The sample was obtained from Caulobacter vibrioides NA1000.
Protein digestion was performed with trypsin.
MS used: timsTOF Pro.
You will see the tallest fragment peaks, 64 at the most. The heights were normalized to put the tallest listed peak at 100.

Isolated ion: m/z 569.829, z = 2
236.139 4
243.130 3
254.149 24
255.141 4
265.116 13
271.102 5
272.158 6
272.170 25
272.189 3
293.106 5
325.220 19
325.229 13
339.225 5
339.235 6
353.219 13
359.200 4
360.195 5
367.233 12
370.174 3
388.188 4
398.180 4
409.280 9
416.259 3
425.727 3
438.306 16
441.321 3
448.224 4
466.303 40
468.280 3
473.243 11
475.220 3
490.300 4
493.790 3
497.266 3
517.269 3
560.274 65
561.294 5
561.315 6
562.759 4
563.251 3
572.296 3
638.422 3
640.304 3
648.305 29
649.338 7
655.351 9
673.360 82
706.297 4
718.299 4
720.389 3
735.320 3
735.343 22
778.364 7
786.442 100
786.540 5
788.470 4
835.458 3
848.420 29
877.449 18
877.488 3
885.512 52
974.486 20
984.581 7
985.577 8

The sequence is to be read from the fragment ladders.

Since the precursor at m/z 569.829 has charge 2+, its neutral mass is 1137.643 Da.

y ions in order from the C-terminus, measured from water plus a proton (19.018):
y2 272.170: +253.152 = perhaps P + R (order unknown)
y3 359.200: +87.030 = S
y4 473.243: +114.043 = N
y5 560.274: +87.031 = S
y6 673.360: +113.086 = L/I
y7 786.442: +113.082 = L/I
y8 885.512: +99.070 = V
y9 984.581: +99.069 = V
Subtracting the last y ion from MH+: 154.07 = perhaps G + P (order unknown)

Series: b; read from: N-terminus; start: a proton (1.007):
b(n) 254.149: +253.142 = perhaps P + R (order unknown)
b(n) 353.219: +99.070 = V
b(n) 466.303: +113.084 = L/I

What the steps support is [154.07]VVLLSNS[253.152]; they leave the rest open. I and L are not distinguished.

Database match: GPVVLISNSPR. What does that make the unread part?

The gap of 154.07 is GP, calculated 154.074.
The gap of 253.152 is PR, calculated 253.154.
Whole peptide: calculated 1137.651 Da, measured 1137.643.

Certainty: very strong
Peaks accounted for:
y7+: 786.442
y6+: 673.360
y5+: 560.274
y8+: 885.512
b5+: 466.303
y2+: 272.170
b3+: 254.149
a4+: 325.220
a5+: 438.306
b4+: 353.219
y4+: 473.243
int. PVVL: 409.280
y6-H2O+: 655.351
y9+ isotope: 985.577
y9+: 984.581
parent-NH3++: 561.315
y3+: 359.200
b3-H2O+: 236.139
y2-NH3+: 255.141